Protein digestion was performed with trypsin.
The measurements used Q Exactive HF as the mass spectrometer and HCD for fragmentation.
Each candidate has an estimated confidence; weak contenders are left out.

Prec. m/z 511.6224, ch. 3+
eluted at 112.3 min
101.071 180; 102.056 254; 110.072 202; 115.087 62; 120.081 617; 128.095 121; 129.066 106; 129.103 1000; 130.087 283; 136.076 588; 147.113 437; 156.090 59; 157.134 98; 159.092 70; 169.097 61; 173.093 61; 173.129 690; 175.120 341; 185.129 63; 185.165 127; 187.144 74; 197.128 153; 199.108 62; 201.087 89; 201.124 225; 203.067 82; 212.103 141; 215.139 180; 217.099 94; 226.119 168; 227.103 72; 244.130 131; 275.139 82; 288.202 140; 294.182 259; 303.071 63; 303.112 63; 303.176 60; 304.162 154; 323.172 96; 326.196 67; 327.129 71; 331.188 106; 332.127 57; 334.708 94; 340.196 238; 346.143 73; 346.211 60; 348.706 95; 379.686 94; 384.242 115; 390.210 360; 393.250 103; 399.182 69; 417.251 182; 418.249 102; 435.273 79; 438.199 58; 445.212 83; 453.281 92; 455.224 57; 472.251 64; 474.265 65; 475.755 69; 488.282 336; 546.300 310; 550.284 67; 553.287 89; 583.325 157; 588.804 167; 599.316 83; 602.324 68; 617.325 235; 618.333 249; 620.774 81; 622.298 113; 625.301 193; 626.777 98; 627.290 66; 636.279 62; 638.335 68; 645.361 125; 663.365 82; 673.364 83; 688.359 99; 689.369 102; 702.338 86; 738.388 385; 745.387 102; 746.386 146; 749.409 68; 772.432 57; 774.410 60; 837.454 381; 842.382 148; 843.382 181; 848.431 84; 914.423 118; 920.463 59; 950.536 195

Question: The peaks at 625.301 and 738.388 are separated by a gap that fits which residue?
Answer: A difference of 113.087 is observed; it matches leucine or isoleucine (L/I), residue mass 113.084.

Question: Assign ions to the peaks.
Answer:
m/z 147.113: y1
m/z 294.182: y2
m/z 393.250: y3
m/z 197.128: y3++
m/z 625.301: y5
m/z 738.388: y6
m/z 837.454: y7
m/z 950.536: y8
m/z 645.361: y11++
m/z 244.130: b2
m/z 455.224: b4
m/z 583.325: b5
m/z 348.706: b6++
m/z 129.103: y1-H2O
m/z 130.087: y1-NH3
m/z 226.119: b2-H2O
m/z 227.103: b2-NH3
m/z 323.172: b3-H2O
m/z 438.199: b4-NH3
m/z 340.196: b6-NH3++
m/z 327.129: internal DPN
m/z 332.127: internal CEV
m/z 346.143: internal LCE
m/z 445.212: internal VLCE
m/z 453.281: internal PNKL
m/z 102.056: immonium E
m/z 120.081: immonium F

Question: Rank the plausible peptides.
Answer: {"KDPNKLVLCEVFK": "very high"}

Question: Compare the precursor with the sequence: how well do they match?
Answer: The m/z calculates to 511.6217, so the error is +1.4 ppm.

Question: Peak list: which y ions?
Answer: y1, y2, y3, y5, y6, y7, y8 and y11.

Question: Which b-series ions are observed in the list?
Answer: b2, b4, b5 and b6.

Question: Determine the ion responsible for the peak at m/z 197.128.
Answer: The peak at m/z 197.128 belongs to y3++, i.e. the last 3 residues (VFK), charge 2+.